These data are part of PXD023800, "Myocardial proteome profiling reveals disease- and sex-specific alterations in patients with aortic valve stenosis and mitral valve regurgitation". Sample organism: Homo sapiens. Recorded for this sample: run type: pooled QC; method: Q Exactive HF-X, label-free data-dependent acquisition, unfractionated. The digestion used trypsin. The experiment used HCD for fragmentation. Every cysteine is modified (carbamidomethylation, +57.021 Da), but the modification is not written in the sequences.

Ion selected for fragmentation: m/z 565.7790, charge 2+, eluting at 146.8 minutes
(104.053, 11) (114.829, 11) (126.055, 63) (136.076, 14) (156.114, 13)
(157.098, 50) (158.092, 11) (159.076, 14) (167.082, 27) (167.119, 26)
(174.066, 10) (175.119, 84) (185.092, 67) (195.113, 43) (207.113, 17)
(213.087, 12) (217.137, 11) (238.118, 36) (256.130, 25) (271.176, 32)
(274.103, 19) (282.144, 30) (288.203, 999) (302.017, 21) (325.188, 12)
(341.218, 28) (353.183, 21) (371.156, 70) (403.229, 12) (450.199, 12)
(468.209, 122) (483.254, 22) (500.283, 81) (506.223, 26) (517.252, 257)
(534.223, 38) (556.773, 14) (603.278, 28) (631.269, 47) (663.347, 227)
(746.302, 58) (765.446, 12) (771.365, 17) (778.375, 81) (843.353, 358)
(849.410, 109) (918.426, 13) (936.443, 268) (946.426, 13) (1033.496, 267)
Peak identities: imm(Y) at 136.076 | internal PS-CO at 157.098 | y1-NH3 at 158.092 | internal SA at 159.076 | internal PS-H2O at 167.082 | a2 at 167.119 | y1 at 175.119 | internal PS at 185.092 | b2 at 195.113 | internal PD at 213.087 | internal PSA-H2O at 238.118 | internal PSA at 256.130 | y2-NH3 at 271.176 | internal SAD at 274.103 | b3 at 282.144 | y2 at 288.203 | a4 at 325.188 | b4 at 353.183 | internal PSAD at 371.156 | y3 at 403.229 | b5-H2O at 450.199 | b5 at 468.209 | y4-NH3 at 483.254 | y4 at 500.283 | y9^2+ at 517.252 | internal PSADY at 534.223 | precursor-H2O^2+ at 556.773 | a6 at 603.278 | b6 at 631.269 | y5 at 663.347 | y6 at 778.375 | b8 at 843.353 | y7 at 849.410 | y8-H2O at 918.426 | y8 at 936.443 | y9 at 1033.496
What it could be:
* PPSADYPDLR (secure)
Formula: C50H75N13O17; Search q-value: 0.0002; Protein's organism: Homo sapiens; Cleavage: one end was not made by the enzyme